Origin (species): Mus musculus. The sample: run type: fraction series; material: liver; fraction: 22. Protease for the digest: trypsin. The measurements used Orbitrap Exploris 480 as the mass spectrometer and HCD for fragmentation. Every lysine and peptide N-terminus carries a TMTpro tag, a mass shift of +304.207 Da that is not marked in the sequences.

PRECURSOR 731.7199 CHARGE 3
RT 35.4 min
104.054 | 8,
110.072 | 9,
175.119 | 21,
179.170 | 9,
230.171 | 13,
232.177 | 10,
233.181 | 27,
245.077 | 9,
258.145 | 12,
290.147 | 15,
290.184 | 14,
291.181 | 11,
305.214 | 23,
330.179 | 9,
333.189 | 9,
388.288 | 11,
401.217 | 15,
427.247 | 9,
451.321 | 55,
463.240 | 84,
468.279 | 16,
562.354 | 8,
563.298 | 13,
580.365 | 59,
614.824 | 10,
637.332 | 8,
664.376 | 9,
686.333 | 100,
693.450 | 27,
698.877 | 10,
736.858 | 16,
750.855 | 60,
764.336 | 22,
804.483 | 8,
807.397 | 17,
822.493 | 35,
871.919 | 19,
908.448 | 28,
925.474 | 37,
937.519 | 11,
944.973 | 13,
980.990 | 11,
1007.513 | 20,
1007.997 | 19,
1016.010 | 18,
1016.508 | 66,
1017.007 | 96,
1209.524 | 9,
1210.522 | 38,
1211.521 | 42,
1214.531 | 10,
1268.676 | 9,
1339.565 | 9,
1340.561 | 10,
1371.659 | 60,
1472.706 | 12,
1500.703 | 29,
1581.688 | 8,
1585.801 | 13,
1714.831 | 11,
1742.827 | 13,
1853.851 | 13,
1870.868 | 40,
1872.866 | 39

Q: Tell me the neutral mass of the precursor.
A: It comes to 2192.138 Da, via (m/z − 1.00728) × 3.

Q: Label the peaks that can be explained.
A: 451.321 [y1 +K] | 580.365 [y2 +E] | 693.450 [y3 +I] | 822.493 [y4 +E] | 937.519 [y5 +D] | 1268.676 [y8 +VTM] | 468.279 [b1 +Y] | 925.474 [b5] | 463.240 [b5^2] | 563.298 [b7^2 +VT] | 1371.659 [b9 +MD] | 686.333 [b9^2] | 1500.703 [b10 +E] | 750.855 [b10^2] | 807.397 [b11^2 +I] | 1742.827 [b12 +E] | 871.919 [b12^2] | 562.354 [y2-H2O] | 804.483 [y4-H2O] | 664.376 [b3-NH3] | 908.448 [b5-NH3] | 1007.513 [b6-NH3] | 1472.706 [a10] | 1714.831 [a12] | 245.077 [int. ED] | 104.054 [immonium M] | 305.214 [cleaved tag]

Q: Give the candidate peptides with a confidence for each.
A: YGREDVTMDEIEK 0.99

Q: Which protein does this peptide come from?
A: ATP-dependent translocase ABCB1 (Abcb1a, P21447), residues 486 to 498; it is shared, with other genes numbering 1.